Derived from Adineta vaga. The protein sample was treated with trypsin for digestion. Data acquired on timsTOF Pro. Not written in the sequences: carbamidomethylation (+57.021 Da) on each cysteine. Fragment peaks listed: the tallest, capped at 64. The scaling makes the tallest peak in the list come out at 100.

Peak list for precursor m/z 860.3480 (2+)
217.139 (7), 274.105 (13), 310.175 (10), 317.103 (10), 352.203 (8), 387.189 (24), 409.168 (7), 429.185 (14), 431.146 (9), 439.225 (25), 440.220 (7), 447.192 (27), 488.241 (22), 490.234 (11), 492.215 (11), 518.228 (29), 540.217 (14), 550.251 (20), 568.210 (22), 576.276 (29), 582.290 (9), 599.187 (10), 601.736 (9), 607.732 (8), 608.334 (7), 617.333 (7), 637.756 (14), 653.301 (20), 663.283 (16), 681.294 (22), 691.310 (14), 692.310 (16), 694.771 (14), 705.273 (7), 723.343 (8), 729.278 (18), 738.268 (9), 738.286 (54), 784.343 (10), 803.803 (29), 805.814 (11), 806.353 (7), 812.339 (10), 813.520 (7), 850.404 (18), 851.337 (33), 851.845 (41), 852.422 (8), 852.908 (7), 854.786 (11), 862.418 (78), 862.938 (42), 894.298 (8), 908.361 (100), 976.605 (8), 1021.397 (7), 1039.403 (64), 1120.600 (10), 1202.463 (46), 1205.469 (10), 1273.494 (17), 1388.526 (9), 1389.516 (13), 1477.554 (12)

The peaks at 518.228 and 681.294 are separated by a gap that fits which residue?
That is a gap of 163.066, so it matches tyrosine (Y) (residue mass 163.063).

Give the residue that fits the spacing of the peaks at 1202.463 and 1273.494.
The gap comes to 71.031. The residue that fits is alanine (A), residue mass 71.037.

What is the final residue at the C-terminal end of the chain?
Lysine (K)

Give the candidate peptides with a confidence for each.
LMSDAYMGCDHEYK
Assignment confidence: confident
Not ruled out: none in contention

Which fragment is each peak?
  217.139 a2
  274.105 internal SDA
  310.175 y2
  429.185 b4-H2O
  439.225 y3
  447.192 b4
  490.234 a5
  518.228 b5
  576.276 y4
  601.736 y9(2+)
  653.301 a6
  663.283 b6-H2O
  681.294 b6
  691.310 y5
  694.771 y11(2+)
  729.278 y12-H2O(2+)
  738.286 y12(2+)
  784.343 a7
  803.803 y13(2+)
  812.339 b7
  851.337 y6
  851.845 p-NH3(2+)
  908.361 y7
  1021.397 y8-H2O
  1039.403 y8
  1202.463 y9
  1273.494 y10
  1388.526 y11

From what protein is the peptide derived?
U5 small nuclear ribonucleoprotein 200 kDa helicase (EDS130_LOCUS23231, A0A814TKL7, Adineta ricciae), residues 2112 to 2125 (shared; other genes: 3).

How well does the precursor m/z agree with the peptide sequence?
The theoretical m/z is 860.3442, which gives an error of +4.4 ppm.

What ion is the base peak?
That peak, m/z 908.361, is y7: the last 7 residues (GCDHEYK), charge 1+.

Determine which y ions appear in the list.
y2, y3, y4, y5, y6, y7, y8, y9, y10, y11, y12 and y13.